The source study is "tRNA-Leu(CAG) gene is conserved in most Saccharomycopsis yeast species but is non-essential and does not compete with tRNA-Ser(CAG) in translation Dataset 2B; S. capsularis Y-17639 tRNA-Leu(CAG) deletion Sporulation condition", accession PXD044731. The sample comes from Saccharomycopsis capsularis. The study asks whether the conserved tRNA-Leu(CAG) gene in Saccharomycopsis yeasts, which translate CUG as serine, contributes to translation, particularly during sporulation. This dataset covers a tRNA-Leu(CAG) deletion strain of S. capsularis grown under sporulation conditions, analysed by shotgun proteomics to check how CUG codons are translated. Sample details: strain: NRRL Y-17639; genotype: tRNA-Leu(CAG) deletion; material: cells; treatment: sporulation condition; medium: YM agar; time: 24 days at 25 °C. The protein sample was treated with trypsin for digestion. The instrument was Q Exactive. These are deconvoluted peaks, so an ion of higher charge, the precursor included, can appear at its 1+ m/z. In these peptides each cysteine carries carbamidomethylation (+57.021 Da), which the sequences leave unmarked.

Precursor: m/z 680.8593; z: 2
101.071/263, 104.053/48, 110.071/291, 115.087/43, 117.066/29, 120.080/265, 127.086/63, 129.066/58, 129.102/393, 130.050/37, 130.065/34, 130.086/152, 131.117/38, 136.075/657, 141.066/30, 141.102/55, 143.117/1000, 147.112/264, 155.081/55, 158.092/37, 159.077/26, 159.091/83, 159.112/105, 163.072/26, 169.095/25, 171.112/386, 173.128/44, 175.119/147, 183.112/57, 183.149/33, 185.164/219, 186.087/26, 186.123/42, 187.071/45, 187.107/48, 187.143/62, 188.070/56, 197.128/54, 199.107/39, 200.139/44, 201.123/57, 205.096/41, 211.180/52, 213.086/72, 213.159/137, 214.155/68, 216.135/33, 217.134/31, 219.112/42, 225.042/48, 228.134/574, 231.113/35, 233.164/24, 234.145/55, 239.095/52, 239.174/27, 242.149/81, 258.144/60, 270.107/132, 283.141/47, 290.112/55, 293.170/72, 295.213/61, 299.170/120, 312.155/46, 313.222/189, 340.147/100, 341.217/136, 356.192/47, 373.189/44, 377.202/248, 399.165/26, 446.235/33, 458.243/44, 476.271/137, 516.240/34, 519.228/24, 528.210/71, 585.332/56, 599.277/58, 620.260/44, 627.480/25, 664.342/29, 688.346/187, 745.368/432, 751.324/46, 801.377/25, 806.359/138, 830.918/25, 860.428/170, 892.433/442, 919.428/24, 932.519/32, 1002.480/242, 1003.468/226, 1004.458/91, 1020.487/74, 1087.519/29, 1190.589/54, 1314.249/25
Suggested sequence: GIGIQFGPDVTEK (confident, 99%)
Modified residues: none; Molecular formula: C61H97N15O20; Error: +0.5 ppm; Share of listed intensity explained: 61%; Bonds covered: 9 of 12; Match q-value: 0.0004; Precursor neutral mass: 1359.704 Da; Stretches of unproven order: G1-I2, P8-D9, T11-E12
Peak identities: 147.11 y1, 377.20 y3, 476.27 y4, 688.35 y6, 745.37 y7, 373.19 y7^2+, 892.43 y8, 1020.49 y9, 1190.59 y11, 171.11 b2, 228.13 b3, 341.22 b4, 129.10 y1-18, 130.09 y1-17, 258.14 y2-18, 1002.48 y9-18, 1003.47 y9-17, 143.12 a2, 200.14 a3, 313.22 a4, 127.09 internal GP-28, 155.08 internal GP, 173.13 internal VT-28, 183.11 internal VT-18, 201.12 internal VT, 205.10 internal FG, 213.09 internal PD, 214.16 internal IQ-28, 242.15 internal IQ, 270.11 internal GPD, 299.17 internal GIQ, 312.16 internal PDV, 446.24 internal GIQF, 101.07 immonium Q, 120.08 immonium F